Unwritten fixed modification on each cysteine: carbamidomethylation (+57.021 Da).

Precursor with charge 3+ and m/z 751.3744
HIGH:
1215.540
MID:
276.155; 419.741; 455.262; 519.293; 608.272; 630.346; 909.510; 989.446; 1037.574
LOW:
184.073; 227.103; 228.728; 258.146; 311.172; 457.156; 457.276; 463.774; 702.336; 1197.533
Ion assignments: 276.155 y2 +EK, 630.346 y5 +PKE, 989.446 y8 +DDE, 1215.540 y10 +PE, 608.272 y10++, 258.146 b2 +KE, 457.276 b4 +AK, 419.741 b9++, 909.510 b10 +A, 455.262 b10++, 1037.574 b11 +Q, 519.293 b11++, 1197.533 y10-H2O, 311.172 b3-H2O, 227.103 internal-PE, 457.156 internal-PEDD
Possible identities:
1) KEAKPAAAAAQPEDDEPKEEK (confidence 90%)
Mods: none
Formula: C95H154N26O37
Calculated monoisotopic mass: 2251.0968 Da
Matched intensity: 91%
Backbone bonds with an ion: 8 of 20
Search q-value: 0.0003
Protein match: Probable elongation factor 1-gamma (eef-1G, P54412)
Measured neutral mass: 2251.101 Da

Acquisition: The biological material was derived from Caenorhabditis elegans. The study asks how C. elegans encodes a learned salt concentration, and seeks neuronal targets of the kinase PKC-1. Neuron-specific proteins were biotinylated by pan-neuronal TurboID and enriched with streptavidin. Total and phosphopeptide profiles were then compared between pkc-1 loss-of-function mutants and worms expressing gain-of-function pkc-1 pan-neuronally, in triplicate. The sample: material: whole animals, neuronal proteins labelled by TurboID; genotype: pan-neuronal pkc-1(A160E) gain of function; pan-neuronal TurboID; time: young adult; extract: streptavidin-enriched proteins, phosphopeptides. Peptides were generated by digestion with trypsin. Run on Q Exactive HF, fragmented with HCD.